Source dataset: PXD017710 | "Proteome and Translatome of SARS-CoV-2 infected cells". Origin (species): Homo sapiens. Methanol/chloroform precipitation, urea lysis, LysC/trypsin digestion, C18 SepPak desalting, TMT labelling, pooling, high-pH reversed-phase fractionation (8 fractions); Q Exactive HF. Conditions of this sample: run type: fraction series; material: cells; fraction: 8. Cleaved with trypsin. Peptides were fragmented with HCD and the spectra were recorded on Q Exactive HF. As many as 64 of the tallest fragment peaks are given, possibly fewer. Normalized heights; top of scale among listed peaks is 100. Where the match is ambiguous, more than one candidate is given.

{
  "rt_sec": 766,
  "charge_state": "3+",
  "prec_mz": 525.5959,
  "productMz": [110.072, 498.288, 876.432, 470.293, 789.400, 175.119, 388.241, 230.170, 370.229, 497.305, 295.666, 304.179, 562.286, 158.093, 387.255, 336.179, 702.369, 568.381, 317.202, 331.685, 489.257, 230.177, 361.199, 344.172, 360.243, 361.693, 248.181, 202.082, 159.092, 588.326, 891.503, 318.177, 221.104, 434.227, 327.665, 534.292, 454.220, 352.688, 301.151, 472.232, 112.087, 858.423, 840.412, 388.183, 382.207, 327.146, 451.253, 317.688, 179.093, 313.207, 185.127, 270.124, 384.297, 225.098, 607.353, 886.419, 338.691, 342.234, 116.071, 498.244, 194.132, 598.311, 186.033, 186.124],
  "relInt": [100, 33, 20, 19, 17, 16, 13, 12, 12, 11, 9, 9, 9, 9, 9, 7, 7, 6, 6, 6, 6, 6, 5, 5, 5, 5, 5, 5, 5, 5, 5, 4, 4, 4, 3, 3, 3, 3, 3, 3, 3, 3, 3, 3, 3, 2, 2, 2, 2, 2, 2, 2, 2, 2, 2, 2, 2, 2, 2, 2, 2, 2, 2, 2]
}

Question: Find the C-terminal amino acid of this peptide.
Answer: Arginine, written R.

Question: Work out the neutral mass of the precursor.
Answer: It is 1573.766 Da, since (m/z − 1.00728) × 3 gives that value.

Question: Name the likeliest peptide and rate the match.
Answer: [TMT6plex]-M[Oxidation]GQHSSNVQWR
Conf.: very strong, 99%
Alternative assignments: none

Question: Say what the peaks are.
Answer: 110.072 = immonium H, 112.087 = immonium R-NH3, 158.093 = y1-NH3, 159.092 = immonium W, 175.119 = y1, 202.082 = int. SN, 225.098 = int. HS, 230.170 = whole tag, 301.151 = int. SNV, 344.172 = y2-NH3, 361.199 = y2, 370.229 = b2-CH4SO, 388.183 = int. SSNV, 434.227 = b2, 472.232 = y3-NH3, 489.257 = y3, 498.244 = y8-H2O^2, 498.288 = b3-CH4SO, 534.292 = a3, 562.286 = b3, 588.326 = y4, 702.369 = y5, 789.400 = y6, 858.423 = y7-H2O, 876.432 = y7

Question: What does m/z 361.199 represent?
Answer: m/z 361.199 corresponds to y2, i.e. the last 2 residues (WR), charge 1+.

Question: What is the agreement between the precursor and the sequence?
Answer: The computed m/z is 525.5947; the error is therefore +2.3 ppm.

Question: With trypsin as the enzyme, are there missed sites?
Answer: Zero missed sites.

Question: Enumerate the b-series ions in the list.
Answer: b2 and b3.